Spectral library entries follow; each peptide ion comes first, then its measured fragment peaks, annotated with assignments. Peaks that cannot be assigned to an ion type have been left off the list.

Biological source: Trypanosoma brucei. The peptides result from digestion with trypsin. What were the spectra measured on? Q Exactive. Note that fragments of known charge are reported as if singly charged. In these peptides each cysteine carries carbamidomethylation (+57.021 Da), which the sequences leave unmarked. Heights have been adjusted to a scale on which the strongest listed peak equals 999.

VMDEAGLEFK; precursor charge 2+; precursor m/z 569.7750
102.0556;97 imm. E
104.0534;154 imm. M
120.0812;300 imm. F
129.1026;501 y1-H2O
130.0866;143 y1-NH3
147.1132;244 y1
203.1216;782 a2
231.1163;130 b2
294.1818;233 y2
346.1433;68 b3
373.1347;60 int DEAG
405.2150;97 y3-H2O
423.2271;95 y3
664.3693;255 y6
793.4097;189 y7
908.4360;999 y8
1039.4763;266 y9
Estimated confidence: secure, 99%

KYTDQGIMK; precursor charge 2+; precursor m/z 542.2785
101.0715;314 imm. Q
101.1078;43 a1
104.0534;91 imm. M
129.1026;999 y1-H2O
130.0866;259 y1-NH3
136.0759;149 imm. Y
147.1131;343 y1
274.1554;41 b2-H2O
278.1537;201 y2
292.1659;59 b2
299.1718;36 int QGI
402.1625;56 int TDQG
448.2596;75 y4
508.2451;41 b4
533.2770;32 parent-H2O 2+
559.2910;77 y5-NH3
576.3181;145 y5
691.3477;84 y6
693.3212;75 b6
789.3851;43 b7-NH3
792.3944;393 y7
806.4075;96 b7
937.4479;37 b8
938.4359;44 y8-NH3
955.4569;276 y8
1083.5483;364 parent
Estimated confidence: secure, 99%

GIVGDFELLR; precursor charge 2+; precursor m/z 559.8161
102.0558;57 imm. E
120.0813;274 imm. F
129.1027;168 int VG-CO
143.1183;669 a2
157.0977;77 int VG
158.0927;36 y1-NH3
171.1132;328 b2
175.1195;177 y1
199.1811;53 int LL-CO
215.1391;57 int EL-CO
227.1757;24 int LL
243.1329;34 int EL
270.1802;48 b3
272.1243;68 int VGD
277.1188;26 int FE
288.2035;52 y2
401.2879;92 y3
449.1690;28 int GDFE
530.3326;91 y4
677.4012;383 y5
792.4291;224 y6
849.4482;999 y7
948.5171;523 y8
Estimated confidence: secure, 99%

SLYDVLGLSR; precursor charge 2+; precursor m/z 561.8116
136.0759;878 imm. Y
143.1180;34 int LG-CO
158.0937;36 y1-NH3
171.1125;44 int LG
173.1288;999 a2
175.1195;169 y1
183.1129;89 b2-H2O
201.1234;315 b2
245.1243;21 y2-NH3
251.1032;37 int YD-CO
262.1526;57 y2
279.0981;174 int YD
375.2411;27 y3
378.1659;23 int YDV
415.2308;17 y4-NH3
432.2577;360 y4
461.2003;31 b4-H2O
545.3408;455 y5
578.2864;18 b5
644.4075;347 y6
759.4343;502 y7
922.4995;850 y8
Estimated confidence: secure, 99%